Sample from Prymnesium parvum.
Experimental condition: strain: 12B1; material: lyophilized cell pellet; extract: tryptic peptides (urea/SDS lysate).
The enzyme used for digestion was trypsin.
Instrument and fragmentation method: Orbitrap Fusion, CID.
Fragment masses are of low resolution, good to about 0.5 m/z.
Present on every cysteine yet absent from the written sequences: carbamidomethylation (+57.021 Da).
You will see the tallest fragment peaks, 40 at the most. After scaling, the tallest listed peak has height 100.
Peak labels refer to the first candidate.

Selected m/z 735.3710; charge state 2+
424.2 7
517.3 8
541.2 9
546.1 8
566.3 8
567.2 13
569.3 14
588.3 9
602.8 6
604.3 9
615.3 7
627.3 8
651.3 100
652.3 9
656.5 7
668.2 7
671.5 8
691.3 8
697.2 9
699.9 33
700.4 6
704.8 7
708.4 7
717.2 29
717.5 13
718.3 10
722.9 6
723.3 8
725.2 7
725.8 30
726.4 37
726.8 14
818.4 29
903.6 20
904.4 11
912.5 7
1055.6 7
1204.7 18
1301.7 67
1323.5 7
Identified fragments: 567.2 y5, 1204.7 y11, 602.8 y11++, 1301.7 y12, 651.3 y12++, 699.9 y13++, 903.6 b9, 726.4 precursor-H2O++, 904.4 b9 13C
Peptide call: APPPLAIQDMSSSR (prob. 90%)
Modified residues: none | Calculated monoisotopic mass: 1468.7344 Da | Intensity explained: 49%